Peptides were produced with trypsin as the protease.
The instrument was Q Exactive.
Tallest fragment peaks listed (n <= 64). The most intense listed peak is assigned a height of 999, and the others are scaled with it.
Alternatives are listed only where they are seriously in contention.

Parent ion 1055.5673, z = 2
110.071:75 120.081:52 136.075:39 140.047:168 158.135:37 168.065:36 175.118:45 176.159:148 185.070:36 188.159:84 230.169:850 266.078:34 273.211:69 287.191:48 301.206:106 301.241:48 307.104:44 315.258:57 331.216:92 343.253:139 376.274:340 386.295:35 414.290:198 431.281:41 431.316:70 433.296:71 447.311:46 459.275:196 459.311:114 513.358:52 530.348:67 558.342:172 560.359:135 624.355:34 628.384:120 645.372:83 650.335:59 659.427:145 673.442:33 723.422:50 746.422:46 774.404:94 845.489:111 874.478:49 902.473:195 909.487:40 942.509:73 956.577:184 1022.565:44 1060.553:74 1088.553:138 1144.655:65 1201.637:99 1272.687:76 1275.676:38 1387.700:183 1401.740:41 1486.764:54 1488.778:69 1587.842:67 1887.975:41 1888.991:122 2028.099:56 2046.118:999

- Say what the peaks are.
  {"230.169": "cleaved tag", "331.216": "b(1)", "376.274": "y(1)", "431.281": "a(2)", "459.275": "b(2)", "459.311": "y(2)-CH4SO", "530.348": "a(3)", "558.342": "b(3)", "560.359": "y(3)-CH4SO", "624.355": "y(3)", "645.372": "b(4)", "659.427": "y(4)-CH4SO", "723.422": "y(4)", "845.489": "y(6)-CH4SO", "874.478": "a(6)", "902.473": "b(6)", "909.487": "y(6)", "1022.565": "y(7)", "1060.553": "a(7)", "1088.553": "b(7)", "1144.655": "y(8)-CH4SO", "1201.637": "b(8)", "1387.700": "b(10)", "1486.764": "b(11)", "1488.778": "y(11)-CH4SO", "1587.842": "y(12)-CH4SO"}

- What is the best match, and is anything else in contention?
  (+229.16)-TQVSEQWLADVTM(+15.99)K(+229.16) (secure)

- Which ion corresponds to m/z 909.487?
  m/z 909.487 = y(6); the last 6 residues (ADVTMK), charge 1+.

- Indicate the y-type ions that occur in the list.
  y1, y3, y4, y6 and y7.

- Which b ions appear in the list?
  b1, b2, b3, b4, b6, b7, b8, b10 and b11.

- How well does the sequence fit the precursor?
  Theory gives m/z 1055.5664; the error is then +0.9 ppm.